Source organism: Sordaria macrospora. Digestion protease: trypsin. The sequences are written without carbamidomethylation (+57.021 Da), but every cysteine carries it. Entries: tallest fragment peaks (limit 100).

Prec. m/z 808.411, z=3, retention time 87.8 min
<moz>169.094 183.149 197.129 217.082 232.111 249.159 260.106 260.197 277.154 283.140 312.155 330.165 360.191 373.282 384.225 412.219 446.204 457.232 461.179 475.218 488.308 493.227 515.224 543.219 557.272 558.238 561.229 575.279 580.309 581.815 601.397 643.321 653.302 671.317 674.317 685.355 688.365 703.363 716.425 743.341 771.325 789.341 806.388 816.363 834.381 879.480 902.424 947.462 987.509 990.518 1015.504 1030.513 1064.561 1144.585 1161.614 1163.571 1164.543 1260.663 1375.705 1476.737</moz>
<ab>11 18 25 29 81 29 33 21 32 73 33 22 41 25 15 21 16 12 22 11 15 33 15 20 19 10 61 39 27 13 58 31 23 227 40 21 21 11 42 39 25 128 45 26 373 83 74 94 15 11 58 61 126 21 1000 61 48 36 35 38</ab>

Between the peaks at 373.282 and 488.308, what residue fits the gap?
The residue mass of aspartate (D) is 115.027, which matches the gap of 115.026.

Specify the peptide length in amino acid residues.
22 residues.

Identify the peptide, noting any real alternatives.
CVSGGPIYITDVPGQYDLDLIK (99%)

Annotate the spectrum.
- 197.13: internal VP
- 217.08: internal TD
- 232.11: a2+
- 249.16: internal IY-CO
- 260.11: b2+
- 260.20: y2+
- 277.15: internal IY
- 283.14: internal PGQ
- 312.16: internal DVP
- 330.17: internal ITD
- 373.28: y3+
- 446.20: internal PGQY
- 457.23: internal DLDL
- 461.18: b5+
- 488.31: y4+
- 493.23: internal YITD
- 558.24: b6+
- 561.23: internal PGQYD
- 601.40: y5+
- 643.32: a7+
- 653.30: b7-H2O+
- 671.32: b7+
- 674.32: internal PGQYDL
- 688.37: y12++
- 703.36: internal PIYITD
- 716.43: y6+
- 806.39: a8+
- 816.36: b8-H2O+
- 834.38: b8+
- 879.48: y7+
- 947.46: b9+
- 990.52: y8-NH3+
- 1030.51: b10-H2O+
- 1064.56: y9+
- 1144.59: y10-NH3+
- 1161.61: y10+
- 1260.66: y11+
- 1375.71: y12+
- 1476.74: y13+

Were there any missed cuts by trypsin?
No.

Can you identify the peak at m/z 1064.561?
The ion y9+ gives the peak at m/z 1064.561; it corresponds to the last 9 residues (GQYDLDLIK), charge 1+.

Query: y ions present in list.
y2, y3, y4, y5, y6, y7, y9, y10, y11, y12 and y13.

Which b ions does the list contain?
b2, b5, b6, b7, b8 and b9.